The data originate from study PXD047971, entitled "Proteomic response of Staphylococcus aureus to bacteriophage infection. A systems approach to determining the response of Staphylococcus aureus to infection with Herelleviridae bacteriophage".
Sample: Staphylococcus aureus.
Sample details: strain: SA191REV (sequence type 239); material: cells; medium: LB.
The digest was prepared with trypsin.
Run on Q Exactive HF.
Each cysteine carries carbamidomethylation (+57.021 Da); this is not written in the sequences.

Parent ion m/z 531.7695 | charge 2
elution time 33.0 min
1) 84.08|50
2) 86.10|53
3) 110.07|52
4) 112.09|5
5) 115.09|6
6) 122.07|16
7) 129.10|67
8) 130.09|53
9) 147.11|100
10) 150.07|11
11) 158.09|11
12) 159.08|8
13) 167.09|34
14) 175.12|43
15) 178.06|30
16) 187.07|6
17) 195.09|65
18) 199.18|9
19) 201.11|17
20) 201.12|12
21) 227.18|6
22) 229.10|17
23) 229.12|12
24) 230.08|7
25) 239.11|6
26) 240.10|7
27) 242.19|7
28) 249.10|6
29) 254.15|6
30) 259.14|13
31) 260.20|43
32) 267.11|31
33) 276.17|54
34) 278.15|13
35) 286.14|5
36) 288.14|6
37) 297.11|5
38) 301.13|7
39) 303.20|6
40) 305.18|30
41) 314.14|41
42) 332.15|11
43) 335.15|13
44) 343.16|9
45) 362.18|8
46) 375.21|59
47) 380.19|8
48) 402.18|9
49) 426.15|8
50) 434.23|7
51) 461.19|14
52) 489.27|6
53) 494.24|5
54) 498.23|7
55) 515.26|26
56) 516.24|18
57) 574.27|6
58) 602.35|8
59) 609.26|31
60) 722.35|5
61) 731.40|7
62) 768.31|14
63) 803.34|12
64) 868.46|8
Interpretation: GHHEINDIK
Probability correct: 0.99
Modifications: none | Elemental formula: C45H71N15O15 | Monoisotopic mass: 1061.5254 Da | Mass error: -0.9 ppm | Backbone bonds with an ion: 6 of 8 | Source protein: Proline--tRNA ligase (proS, Q99UK9) | Organism: Staphylococcus aureus | Precursor neutral mass: 1061.524 Da | Stretches of unproven order: G1-H2, N6-D7
Annotated peaks:
y1	147.11
y2	260.20
y4	489.27
y5	602.35
y6	731.40
y7	868.46
b2	195.09
b3	332.15
b4	461.19
b5	574.27
b7	803.34
b7 2+	402.18
y1-H2O	129.10
y1-NH3	130.09
y2-H2O	242.19
b3-H2O	314.14
a2	167.09
DI-CO internal	201.12
DI internal	229.12
ND internal	230.08
HE-CO internal	239.11
HE-H2O internal	249.10
HE internal	267.11
IND internal	343.16
HEI-H2O internal	362.18
HEI internal	380.19
HEIN internal	494.24
Imm-K-NH3	84.08
Imm-L/I	86.10
Imm-H	110.07